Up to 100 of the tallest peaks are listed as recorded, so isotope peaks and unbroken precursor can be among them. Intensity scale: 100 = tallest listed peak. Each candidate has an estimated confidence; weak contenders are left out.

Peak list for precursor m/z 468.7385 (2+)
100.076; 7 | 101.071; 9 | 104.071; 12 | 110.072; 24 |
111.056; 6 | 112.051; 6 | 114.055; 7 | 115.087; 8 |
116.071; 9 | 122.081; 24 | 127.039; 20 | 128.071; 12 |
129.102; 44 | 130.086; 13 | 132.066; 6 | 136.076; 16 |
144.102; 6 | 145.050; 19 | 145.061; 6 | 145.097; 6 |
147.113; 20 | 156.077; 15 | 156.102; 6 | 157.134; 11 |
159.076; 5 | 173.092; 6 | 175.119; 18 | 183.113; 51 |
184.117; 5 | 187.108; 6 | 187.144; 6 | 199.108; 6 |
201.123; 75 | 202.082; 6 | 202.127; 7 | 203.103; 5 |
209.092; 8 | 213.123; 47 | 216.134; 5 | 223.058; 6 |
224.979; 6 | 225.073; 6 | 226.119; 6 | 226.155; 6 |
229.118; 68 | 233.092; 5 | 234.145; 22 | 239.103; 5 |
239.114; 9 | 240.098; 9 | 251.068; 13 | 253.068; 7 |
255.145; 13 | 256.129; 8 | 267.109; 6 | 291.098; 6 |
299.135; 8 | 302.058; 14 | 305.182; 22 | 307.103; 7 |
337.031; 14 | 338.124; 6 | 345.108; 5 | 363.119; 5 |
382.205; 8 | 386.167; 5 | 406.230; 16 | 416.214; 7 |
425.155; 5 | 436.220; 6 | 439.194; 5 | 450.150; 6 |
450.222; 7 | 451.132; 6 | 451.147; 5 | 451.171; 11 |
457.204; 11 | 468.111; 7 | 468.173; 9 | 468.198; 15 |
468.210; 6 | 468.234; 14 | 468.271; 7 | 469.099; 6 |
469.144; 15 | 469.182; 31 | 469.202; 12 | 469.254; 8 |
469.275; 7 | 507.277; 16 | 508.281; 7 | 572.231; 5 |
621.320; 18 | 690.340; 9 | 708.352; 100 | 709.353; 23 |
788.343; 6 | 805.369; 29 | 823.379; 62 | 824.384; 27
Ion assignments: 708.352 -> y7 | 201.123 -> a2 | 229.118 -> b2 | 823.379 -> y8 | 129.102 -> y1-H2O | 805.369 -> y8-H2O | 824.384 -> y8 13C | 709.353 -> y7 13C | 234.145 -> y2 | 305.182 -> y3 | 147.113 -> y1 | 621.320 -> y6 | 507.277 -> y5 | 406.230 -> y4 | 130.086 -> y1-NH3 | 690.340 -> y7-H2O | 202.127 -> a2 13C | 508.281 -> y5 13C | 216.134 -> y2-H2O
Assignment: LDSNTTASK
Match confidence: 0.99
Not ruled out: -
Formula: C37H65N11O17 | Calculated mass: 935.4560 Da | Precursor mass error: +6.9 ppm | Share of listed intensity explained: 42% | Cleavages seen: 8 of 8 | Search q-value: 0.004 | Protein's organism: Saccharomyces cerevisiae | Neutral mass: 935.462 Da | Specificity: one end was not made by the enzyme

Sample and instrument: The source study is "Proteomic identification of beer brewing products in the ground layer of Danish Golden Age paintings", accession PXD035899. Palaeoproteomic analysis of the ground layer of canvas paintings from the Danish Golden Age, to identify the protein-based materials used. Samples from ten paintings were digested and measured by LC-MS/MS alongside laboratory blanks, and the data were also processed with a metabolomics workflow. Conditions of this sample: material: painting ground layer (canvas). Proteins were subjected to digestion with trypsin. For these measurements the instrument was Q Exactive HF and fragmentation was done by HCD.